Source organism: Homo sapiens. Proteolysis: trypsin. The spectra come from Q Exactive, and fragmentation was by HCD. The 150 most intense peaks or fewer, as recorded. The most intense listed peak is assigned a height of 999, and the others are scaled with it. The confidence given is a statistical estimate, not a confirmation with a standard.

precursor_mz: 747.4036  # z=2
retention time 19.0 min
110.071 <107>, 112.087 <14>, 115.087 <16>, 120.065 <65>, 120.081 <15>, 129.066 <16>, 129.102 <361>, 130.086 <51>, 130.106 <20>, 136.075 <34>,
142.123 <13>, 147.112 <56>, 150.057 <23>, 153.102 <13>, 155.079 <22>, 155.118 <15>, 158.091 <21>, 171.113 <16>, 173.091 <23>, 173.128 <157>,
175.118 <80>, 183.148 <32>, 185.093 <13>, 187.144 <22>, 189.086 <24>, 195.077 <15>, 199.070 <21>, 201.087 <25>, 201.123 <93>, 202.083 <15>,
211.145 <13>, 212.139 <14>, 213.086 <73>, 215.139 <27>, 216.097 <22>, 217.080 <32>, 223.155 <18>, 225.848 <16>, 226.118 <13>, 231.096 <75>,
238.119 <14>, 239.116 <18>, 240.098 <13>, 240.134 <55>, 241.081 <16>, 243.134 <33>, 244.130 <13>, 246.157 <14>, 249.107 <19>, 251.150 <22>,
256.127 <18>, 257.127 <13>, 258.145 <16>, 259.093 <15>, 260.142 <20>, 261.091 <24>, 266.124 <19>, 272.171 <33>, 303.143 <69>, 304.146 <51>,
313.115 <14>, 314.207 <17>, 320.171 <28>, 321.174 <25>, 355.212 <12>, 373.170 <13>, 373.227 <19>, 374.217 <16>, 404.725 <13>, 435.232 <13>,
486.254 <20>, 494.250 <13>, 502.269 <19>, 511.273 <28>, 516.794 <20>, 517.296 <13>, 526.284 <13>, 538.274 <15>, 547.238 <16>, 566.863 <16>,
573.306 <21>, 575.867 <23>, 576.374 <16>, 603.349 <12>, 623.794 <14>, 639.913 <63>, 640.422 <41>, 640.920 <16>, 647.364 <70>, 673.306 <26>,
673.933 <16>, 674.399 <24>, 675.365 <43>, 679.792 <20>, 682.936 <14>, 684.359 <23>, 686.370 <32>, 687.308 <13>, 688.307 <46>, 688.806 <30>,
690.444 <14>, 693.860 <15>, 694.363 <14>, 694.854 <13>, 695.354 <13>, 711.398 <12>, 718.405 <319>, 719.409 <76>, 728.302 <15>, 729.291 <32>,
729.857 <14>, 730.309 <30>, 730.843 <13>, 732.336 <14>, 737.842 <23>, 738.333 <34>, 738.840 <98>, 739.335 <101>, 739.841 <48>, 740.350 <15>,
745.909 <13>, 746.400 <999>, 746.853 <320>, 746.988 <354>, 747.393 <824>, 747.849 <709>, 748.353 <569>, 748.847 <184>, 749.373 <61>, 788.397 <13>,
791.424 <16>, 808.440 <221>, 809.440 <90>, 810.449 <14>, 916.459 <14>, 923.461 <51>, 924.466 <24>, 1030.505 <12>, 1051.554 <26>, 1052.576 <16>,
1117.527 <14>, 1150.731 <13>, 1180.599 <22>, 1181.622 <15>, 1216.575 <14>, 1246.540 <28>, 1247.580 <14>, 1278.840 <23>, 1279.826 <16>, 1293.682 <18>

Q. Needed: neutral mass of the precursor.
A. Neutral mass: 1492.793 Da; formula: (m/z − 1.00728) × 2.

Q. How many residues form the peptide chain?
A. Number of residues: 13.

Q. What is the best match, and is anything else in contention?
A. SILEKDPSIHQAR
Chance of being right: 0.99

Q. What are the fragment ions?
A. 808.440: y7, 173.128: a2, 110.071: imm. H, 201.123: b2, 809.440: y7 13C, 175.118: y1, 923.461: y8, 686.370: b6, 511.273: y4, 1051.554: y9, 924.466: y8 13C, 1180.599: y10, 158.091: y1-NH3, 486.254: LEKD internal, 1293.682: y11, 314.207: b3, 374.217: y3, 791.424: y7-NH3, 246.157: y2, 810.449: y7 13C2, 112.087: imm. R-NH3, 373.170: EKD internal, 404.725: y7²⁺, 494.250: y4-NH3, 526.284: y9²⁺, 435.232: PSIH internal, 711.398: y6

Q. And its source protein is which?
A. Tetratricopeptide repeat protein 1 (TTC1, Q99614), residues 214 to 226.

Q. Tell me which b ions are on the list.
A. b2, b3 and b6.